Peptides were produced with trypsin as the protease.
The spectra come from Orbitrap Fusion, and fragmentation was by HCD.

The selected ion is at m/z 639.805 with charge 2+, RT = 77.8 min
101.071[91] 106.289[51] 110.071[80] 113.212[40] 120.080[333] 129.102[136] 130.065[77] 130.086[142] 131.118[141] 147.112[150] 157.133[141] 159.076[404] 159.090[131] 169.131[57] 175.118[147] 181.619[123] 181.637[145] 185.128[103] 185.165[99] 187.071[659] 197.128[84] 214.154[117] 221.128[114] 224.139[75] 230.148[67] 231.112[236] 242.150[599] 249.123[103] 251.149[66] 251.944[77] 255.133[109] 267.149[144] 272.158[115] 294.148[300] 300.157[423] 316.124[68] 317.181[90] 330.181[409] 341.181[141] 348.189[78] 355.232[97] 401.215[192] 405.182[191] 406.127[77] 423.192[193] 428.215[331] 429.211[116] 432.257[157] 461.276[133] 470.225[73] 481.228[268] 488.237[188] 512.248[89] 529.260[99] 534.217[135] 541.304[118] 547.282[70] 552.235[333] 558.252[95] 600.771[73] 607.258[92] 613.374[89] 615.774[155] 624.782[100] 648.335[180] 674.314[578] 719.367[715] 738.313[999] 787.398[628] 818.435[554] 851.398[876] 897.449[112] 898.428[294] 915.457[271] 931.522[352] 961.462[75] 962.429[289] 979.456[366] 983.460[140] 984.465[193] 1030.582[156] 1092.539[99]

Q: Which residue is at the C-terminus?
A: Lysine, written K.

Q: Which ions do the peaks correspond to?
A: 101.071 [immonium Q], 129.102 [y1-H2O], 130.086 [y1-NH3], 147.112 [y1], 159.076 [a2], 159.090 [immonium W], 187.071 [b2], 230.148 [y2-CH4SO], 272.158 [a3], 294.148 [y2], 300.157 [b3], 355.232 [int(LQL)], 405.182 [y3-H2O], 406.127 [int(EEM(ox))], 423.192 [y3], 428.215 [b4], 429.211 [int(LWE)], 481.228 [y7-H2O 2+], 488.237 [y4-CH4SO], 541.304 [b5], 552.235 [y4], 674.314 [y5-CH4SO], 738.313 [y5], 787.398 [y6-CH4SO], 851.398 [y6], 915.457 [y7-CH4SO], 962.429 [y7-NH3], 979.456 [y7], 1092.539 [y8]

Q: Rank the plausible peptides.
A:
1) DALQLWEEM(ox)K (prob. 99%)